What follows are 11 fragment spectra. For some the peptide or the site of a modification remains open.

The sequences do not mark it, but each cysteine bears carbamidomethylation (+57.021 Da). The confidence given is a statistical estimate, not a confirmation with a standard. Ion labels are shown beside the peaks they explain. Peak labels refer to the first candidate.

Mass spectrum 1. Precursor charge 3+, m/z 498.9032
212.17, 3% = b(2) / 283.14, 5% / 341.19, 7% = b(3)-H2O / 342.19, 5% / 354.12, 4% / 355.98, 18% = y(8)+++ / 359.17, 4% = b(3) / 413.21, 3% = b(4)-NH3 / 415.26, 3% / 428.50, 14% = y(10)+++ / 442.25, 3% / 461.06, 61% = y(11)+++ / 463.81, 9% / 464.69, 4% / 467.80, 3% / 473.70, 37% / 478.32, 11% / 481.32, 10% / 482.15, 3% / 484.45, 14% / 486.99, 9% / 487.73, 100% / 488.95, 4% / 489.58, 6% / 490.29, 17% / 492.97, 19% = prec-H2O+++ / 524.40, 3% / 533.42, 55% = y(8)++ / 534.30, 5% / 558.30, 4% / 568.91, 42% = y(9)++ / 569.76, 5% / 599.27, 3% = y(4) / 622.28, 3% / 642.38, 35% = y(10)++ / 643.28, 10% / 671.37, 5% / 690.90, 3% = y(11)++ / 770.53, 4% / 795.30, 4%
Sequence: NPFAPTMHFNYR
ID confidence: high, 98%

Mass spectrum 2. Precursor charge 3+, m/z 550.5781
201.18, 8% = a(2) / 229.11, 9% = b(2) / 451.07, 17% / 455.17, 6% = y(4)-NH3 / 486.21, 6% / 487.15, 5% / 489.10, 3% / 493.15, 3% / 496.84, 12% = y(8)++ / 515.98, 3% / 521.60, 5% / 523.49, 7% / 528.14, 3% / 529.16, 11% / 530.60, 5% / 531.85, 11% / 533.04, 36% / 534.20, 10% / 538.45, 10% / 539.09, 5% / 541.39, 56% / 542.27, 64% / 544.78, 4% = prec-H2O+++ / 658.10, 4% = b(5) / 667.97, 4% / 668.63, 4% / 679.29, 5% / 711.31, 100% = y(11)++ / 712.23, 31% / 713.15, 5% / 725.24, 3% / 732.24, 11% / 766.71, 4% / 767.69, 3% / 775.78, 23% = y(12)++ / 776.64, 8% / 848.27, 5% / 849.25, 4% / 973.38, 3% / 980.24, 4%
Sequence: VEYEHPEM(ox)M(ox)EVPK
ID confidence: low, 55%

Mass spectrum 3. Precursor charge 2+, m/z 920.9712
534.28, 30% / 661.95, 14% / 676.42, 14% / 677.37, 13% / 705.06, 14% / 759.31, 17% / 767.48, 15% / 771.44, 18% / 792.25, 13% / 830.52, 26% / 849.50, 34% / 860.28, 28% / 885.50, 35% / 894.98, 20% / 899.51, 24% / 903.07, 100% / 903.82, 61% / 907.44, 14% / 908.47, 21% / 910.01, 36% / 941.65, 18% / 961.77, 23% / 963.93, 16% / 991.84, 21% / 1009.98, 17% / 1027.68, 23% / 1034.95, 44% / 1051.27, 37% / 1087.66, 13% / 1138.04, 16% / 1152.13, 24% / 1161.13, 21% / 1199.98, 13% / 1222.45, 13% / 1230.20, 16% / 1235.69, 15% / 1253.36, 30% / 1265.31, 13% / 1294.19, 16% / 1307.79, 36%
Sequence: unknown

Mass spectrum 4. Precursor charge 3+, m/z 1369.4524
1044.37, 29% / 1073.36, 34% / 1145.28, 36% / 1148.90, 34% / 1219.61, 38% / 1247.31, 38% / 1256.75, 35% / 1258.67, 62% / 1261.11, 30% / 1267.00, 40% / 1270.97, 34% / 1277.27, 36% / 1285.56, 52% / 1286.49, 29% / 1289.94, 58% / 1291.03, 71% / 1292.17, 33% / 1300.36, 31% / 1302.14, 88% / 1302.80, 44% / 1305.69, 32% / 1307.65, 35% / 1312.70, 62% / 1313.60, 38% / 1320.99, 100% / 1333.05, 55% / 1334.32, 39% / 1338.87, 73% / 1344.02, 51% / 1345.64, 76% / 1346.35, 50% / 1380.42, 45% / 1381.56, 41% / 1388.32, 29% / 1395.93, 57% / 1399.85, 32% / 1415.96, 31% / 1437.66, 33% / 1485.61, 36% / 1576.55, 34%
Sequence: no confident match

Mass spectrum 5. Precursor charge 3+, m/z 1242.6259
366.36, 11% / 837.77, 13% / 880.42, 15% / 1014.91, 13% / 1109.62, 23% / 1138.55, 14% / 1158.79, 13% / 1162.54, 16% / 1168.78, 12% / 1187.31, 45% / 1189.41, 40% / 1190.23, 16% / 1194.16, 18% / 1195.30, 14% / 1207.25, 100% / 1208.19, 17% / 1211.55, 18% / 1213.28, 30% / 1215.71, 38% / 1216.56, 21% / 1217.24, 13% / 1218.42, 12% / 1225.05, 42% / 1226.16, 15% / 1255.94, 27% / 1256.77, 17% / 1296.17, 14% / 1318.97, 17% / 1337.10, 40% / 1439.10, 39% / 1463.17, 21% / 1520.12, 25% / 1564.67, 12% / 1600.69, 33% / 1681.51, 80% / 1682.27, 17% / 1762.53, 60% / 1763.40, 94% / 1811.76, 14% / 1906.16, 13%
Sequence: no reliable match

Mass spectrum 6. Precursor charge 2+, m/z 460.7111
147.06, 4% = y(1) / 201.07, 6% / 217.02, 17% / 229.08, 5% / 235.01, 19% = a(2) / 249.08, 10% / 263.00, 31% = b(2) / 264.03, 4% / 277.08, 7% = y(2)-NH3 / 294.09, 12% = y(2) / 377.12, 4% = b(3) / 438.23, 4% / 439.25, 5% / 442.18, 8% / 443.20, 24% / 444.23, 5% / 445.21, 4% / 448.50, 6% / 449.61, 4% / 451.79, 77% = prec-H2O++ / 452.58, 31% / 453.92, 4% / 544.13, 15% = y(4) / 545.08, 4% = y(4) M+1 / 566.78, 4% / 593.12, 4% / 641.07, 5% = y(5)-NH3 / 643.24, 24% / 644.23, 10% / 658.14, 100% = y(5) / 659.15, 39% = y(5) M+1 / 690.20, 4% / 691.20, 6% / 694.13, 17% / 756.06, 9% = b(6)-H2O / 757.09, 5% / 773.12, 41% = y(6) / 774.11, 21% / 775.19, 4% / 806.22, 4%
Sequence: FDNSYFK
ID confidence: medium, 75%

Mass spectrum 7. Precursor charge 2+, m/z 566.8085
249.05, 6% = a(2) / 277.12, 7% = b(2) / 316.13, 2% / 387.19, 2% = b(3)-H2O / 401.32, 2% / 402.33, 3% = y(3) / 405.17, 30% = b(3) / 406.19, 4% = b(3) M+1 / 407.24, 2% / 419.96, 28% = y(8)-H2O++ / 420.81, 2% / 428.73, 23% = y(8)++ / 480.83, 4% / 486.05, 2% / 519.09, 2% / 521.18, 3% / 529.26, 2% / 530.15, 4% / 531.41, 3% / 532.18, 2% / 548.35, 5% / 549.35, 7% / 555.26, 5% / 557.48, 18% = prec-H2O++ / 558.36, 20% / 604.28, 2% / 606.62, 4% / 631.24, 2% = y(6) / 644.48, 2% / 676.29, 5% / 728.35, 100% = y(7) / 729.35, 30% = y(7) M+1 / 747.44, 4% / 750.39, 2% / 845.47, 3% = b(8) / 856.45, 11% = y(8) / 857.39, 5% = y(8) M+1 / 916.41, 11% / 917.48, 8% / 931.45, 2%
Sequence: YLQPTGANIR
ID confidence: fairly high, 90%

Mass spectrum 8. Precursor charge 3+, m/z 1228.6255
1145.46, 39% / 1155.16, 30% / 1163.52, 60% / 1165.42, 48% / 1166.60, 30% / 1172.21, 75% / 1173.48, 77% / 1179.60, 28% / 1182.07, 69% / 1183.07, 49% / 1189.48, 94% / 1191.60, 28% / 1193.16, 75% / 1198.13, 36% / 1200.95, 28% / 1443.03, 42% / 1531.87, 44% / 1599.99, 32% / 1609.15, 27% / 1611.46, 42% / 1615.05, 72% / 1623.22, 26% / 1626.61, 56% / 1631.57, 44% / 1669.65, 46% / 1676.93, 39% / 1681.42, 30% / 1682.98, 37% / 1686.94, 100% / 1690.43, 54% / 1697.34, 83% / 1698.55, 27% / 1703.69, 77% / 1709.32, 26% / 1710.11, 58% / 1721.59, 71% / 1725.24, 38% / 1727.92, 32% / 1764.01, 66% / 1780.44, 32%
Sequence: no reliable match

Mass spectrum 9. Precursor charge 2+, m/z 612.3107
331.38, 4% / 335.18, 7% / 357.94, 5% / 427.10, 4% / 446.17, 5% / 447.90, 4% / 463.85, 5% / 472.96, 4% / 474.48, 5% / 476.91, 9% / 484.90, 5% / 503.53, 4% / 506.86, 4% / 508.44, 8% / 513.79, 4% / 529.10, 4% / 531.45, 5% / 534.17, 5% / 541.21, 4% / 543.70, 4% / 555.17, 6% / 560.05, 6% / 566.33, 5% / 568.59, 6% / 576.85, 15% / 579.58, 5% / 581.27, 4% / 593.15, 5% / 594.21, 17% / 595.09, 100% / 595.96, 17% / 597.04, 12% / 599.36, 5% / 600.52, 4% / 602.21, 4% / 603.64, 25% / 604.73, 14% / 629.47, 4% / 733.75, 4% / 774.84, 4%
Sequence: no reliable match

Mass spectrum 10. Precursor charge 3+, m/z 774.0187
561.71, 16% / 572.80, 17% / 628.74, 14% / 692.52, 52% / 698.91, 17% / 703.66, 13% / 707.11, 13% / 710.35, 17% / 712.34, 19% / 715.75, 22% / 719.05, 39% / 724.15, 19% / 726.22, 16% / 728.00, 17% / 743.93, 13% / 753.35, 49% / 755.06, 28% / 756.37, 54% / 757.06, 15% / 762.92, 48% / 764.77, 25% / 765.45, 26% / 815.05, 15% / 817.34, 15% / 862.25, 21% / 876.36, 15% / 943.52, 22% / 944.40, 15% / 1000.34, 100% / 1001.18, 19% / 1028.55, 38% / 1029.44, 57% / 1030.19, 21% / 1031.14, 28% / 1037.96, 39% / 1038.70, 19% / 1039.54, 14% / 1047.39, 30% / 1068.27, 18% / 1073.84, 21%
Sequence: no peptide assigned

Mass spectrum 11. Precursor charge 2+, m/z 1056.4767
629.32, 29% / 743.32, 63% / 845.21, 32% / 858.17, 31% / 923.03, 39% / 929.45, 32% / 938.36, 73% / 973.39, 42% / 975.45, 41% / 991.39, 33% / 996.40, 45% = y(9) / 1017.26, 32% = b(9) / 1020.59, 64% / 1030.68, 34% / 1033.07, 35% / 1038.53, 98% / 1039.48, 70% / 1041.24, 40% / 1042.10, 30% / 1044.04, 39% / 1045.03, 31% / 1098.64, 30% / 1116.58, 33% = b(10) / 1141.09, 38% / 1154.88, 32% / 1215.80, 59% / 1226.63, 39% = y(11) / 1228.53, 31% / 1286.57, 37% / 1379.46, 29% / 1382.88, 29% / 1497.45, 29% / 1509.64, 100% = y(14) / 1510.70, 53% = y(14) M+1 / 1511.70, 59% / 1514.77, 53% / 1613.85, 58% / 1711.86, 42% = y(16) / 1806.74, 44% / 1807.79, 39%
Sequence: TWLDSPGEMVMSNLMTGDK
ID confidence: fairly high, 85%

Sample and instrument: Origin (species): Ceratopteris richardii. Digestion enzyme: trypsin. The measurements were made on Orbitrap Fusion. The fragment scans are low resolution (about ±0.5 m/z).